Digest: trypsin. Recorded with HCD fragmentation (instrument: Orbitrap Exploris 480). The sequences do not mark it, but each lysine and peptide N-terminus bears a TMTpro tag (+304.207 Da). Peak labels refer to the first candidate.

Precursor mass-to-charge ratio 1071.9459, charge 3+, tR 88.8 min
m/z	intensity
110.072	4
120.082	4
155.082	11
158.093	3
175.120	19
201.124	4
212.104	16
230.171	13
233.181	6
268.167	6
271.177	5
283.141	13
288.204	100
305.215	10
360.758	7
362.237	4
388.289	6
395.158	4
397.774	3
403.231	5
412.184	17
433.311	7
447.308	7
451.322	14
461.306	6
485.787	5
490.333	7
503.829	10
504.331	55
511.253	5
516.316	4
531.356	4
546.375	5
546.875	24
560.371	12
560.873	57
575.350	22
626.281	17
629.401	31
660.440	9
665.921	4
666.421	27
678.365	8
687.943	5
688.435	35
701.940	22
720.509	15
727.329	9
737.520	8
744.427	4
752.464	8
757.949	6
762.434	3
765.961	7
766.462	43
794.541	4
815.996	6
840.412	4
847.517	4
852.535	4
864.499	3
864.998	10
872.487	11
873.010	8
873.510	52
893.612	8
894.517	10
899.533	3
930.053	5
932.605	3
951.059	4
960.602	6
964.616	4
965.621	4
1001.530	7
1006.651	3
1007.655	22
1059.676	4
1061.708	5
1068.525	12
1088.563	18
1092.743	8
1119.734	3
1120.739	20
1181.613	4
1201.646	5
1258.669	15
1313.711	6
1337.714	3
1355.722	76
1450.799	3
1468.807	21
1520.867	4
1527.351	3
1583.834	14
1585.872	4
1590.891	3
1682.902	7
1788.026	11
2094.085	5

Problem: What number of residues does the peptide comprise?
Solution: Residues: 24.

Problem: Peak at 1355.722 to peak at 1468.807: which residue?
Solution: That is a gap of 113.085, so it matches leucine or isoleucine (L/I) (residue mass 113.084).

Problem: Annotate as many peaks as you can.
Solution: [(175.120, "y1+ +R"), (288.204, "y2+ +L"), (403.231, "y3+ +D"), (516.316, "y4+ +L"), (629.401, "y5+ +L"), (744.427, "y6+ +D"), (872.487, "y7+ +Q"), (1001.530, "y8+ +E"), (1088.563, "y9+ +S"), (1201.646, "y10+ +L"), (1258.669, "y11+ +G"), (1355.722, "y12+ +P"), (678.365, "y12++"), (1468.807, "y13+ +L"), (1583.834, "y14+ +D"), (1682.902, "y15+ +V"), (2094.085, "y19+"), (737.520, "b1+ +K"), (794.541, "b2+ +G"), (397.774, "b2++"), (893.612, "b3+ +V"), (447.308, "b3++"), (1007.655, "b4+ +N"), (504.331, "b4++"), (1120.739, "b5+ +L"), (560.873, "b5++"), (666.421, "b7++ +PN"), (701.940, "b8++ +A"), (766.462, "b9++ +E"), (815.996, "b10++ +V"), (873.510, "b11++ +D"), (930.053, "b12++ +L"), (158.093, "y1-NH3+"), (271.177, "y2-NH3+"), (1337.714, "y12-H2O+"), (1450.799, "y13-H2O+"), (757.949, "b9-NH3++"), (864.499, "b11-H2O++"), (864.998, "b11-NH3++"), (1092.743, "a5+"), (155.082, "internal-PG"), (201.124, "internal-LS"), (212.104, "internal-PN"), (268.167, "internal-LPG"), (283.141, "internal-PNA"), (412.184, "internal-PNAE"), (511.253, "internal-PNAEV"), (626.281, "internal-PNAEVD"), (305.215, "whole tag")]

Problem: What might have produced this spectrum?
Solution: KGVNLPNAEVDLPGLSEQDLLDLR, probability 99%

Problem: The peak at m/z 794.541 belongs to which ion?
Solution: m/z 794.541 is identified as b2+, representing the first 2 residues (KG), charge 1+.

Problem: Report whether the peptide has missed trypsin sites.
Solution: 1: after K1.